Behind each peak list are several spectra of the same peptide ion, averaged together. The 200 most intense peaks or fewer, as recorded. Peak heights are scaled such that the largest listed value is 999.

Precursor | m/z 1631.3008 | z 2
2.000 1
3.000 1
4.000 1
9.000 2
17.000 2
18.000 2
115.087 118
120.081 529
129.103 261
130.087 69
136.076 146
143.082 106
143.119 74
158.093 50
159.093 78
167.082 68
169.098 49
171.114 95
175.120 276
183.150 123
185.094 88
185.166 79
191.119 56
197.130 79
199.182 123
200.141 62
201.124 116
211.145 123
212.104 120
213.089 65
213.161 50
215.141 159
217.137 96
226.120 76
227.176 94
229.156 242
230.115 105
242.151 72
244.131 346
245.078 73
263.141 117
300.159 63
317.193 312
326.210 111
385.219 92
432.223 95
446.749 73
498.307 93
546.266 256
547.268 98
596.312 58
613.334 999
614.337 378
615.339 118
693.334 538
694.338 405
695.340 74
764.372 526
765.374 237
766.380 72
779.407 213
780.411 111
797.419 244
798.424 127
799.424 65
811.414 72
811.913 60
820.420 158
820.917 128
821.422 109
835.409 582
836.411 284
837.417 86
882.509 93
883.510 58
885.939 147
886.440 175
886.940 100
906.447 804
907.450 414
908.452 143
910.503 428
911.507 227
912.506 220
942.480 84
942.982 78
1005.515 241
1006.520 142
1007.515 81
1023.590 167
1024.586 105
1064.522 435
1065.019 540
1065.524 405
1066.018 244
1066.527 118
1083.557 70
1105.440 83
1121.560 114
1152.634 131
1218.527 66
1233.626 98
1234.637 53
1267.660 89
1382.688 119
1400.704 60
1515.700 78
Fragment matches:
| m/z | ion |
|---|---|
| 175.120 | y1 +R |
| 317.193 | y3 +AA |
| 432.223 | y4 +D |
| 546.266 | y5 +N |
| 693.334 | y6 +F |
| 764.372 | y7 +A |
| 835.409 | y8 +A |
| 906.447 | y9 +A |
| 1005.515 | y10 +V |
| 1233.626 | y12 +DL |
| 385.219 | b3 +RVE |
| 498.307 | b4 +I |
| 613.334 | b5 +D |
| 797.419 | b7 +PS |
| 910.503 | b8 +L |
| 1023.590 | b9 +L |
| 1152.634 | b10 +E |
| 1267.660 | b11 +D |
| 1382.688 | b12 +D |
| 820.420 | b14++ +KE |
| 158.093 | y1-NH3 |
| 596.312 | b5-NH3 |
| 779.407 | b7-H2O |
| 811.414 | b14-H2O++ |
| 882.509 | a8 |
| 115.087 | AA-CO internal |
| 143.082 | AA internal |
| 143.119 | VA-CO internal |
| 167.082 | PS-H2O internal |
| 171.114 | VA internal |
| 185.094 | PS internal |
| 185.166 | LV-CO internal |
| 199.182 | LL-CO internal |
| 201.124 | SL internal |
| 213.089 | DP internal |
| 213.161 | LV internal |
| 227.176 | LL internal |
| 242.151 | VAA internal |
| 244.131 | DK internal |
| 245.078 | ED internal |
| 120.081 | immonium F |
| 547.268 | y5 13C |
| 614.337 | b5 13C |
| 615.339 | b5 13C2 |
| 694.338 | y6 13C |
| 695.340 | y6 13C2 |
| 765.374 | y7 13C |
| 766.380 | y7 13C2 |
| 780.411 | b7-H2O 13C |
| 798.424 | b7 13C |
| 799.424 | b7 13C2 |
| 811.913 | b14-H2O++ 13C |
| 820.917 | b14++ 13C |
| 821.422 | b14++ 13C2 |
| 836.411 | y8 13C |
| 837.417 | y8 13C2 |
| 883.510 | a8 13C |
| 907.450 | y9 13C |
| 908.452 | y9 13C2 |
| 911.507 | b8 13C |
| 912.506 | b8 13C2 |
| 1006.520 | y10 13C |
| 1007.515 | y10 13C2 |
| 1024.586 | b9 13C |
| 1234.637 | y12 13C |
Candidates:
1. RVEIDPSLLEDDKEM[Oxidation]LEDLVAAAFNDAAR (very strong, 99%)
Calculated mass: 3260.5871 Da; Matched intensity: 72%; Bond coverage: 20 of 28; Protein match: Nucleoid-associated protein YbaB (ybaB, P0A8B5); Position in protein: 54-82; Taxon: Escherichia coli; Residues whose order the peaks leave open: R1-E3, P6-S7, K13-E14, M15-E17, D18-L19

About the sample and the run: The sample is from Escherichia coli. For these spectra the fragmentation method was HCD.